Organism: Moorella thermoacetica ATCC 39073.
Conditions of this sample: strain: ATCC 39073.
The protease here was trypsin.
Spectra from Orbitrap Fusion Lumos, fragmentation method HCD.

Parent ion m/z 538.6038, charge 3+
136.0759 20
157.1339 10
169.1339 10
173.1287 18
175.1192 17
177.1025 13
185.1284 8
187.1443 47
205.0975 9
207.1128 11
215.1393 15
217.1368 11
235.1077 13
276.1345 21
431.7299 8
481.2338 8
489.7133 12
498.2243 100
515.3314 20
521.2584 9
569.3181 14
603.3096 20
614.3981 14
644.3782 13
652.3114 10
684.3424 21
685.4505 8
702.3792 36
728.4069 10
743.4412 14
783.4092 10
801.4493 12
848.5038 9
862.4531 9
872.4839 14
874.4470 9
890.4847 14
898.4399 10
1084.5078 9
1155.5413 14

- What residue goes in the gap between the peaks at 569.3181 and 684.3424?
  The residue matching the gap of 115.0243 is aspartate (D), residue mass 115.0269.

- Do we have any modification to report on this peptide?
  No, there is none to report.

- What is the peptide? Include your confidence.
  1) TILMADADVDGSHIR, 99%

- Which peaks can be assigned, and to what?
  175.1192 = y1; 569.3181 = y5; 684.3424 = y6; 783.4092 = y7; 898.4399 = y8; 1084.5078 = y10; 1155.5413 = y11; 215.1393 = b2; 187.1443 = a2
Likely interfering peptide: GFAVVAEEVR [z=2] - 205.0975 = b2; 276.1345 = b3; 603.3096 = y5; 702.3792 = y6; 801.4493 = y7; 872.4839 = y8